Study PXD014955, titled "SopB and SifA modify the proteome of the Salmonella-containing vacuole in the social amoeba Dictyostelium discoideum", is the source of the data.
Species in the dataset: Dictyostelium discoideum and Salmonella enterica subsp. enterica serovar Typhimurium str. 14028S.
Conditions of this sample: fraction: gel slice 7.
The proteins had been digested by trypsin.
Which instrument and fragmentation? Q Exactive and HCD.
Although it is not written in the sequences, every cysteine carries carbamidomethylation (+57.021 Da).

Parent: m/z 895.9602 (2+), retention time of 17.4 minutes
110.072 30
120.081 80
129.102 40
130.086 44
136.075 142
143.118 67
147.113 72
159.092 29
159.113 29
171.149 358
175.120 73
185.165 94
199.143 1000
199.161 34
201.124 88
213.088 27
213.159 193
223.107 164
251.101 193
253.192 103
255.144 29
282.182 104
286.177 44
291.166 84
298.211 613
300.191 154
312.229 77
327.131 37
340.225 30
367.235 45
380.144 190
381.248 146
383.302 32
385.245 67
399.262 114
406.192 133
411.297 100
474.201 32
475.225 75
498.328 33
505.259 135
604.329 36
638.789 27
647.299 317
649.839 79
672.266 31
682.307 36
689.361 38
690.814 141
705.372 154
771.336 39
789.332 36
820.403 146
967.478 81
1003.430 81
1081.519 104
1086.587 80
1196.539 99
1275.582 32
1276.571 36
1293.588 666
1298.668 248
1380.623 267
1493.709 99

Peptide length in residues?
A total of 17 residues.

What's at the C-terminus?
Lysine, symbol K.

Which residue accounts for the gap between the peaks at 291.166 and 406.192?
Spacing 115.026 -> aspartate (D), residue mass 115.027.

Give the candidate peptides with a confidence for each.
* VVVLSPDNFDTVVDGSK 99%

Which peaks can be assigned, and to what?
imm F 120.08
y1-H2O 129.10
y1-NH3 130.09
y1 147.11
a2 171.15
int VL-CO 185.17
b2 199.14
int LS 201.12
int PD 213.09
int VL 213.16
int VLS-H2O 282.18
y3 291.17
b3 298.21
int VLS 300.19
int VVL 312.23
int PDN 327.13
a4 383.30
int VVLS 399.26
y4 406.19
b4 411.30
b5 498.33
y5 505.26
y6 604.33
y12-NH3++ 638.79
y12++ 647.30
y13-NH3++ 682.31
y13++ 690.81
y7 705.37
y8 820.40
y9 967.48
y10 1081.52
y11 1196.54
y12-H2O 1275.58
y12-NH3 1276.57
y12 1293.59
y13 1380.62
y14 1493.71

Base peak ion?
m/z 199.143 is labelled b2, which refers to the first 2 residues (VV), charge 1+.

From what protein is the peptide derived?
Protein disulfide-isomerase 1 (pdi1, Q86IA3, Dictyostelium discoideum), residues 24 to 40.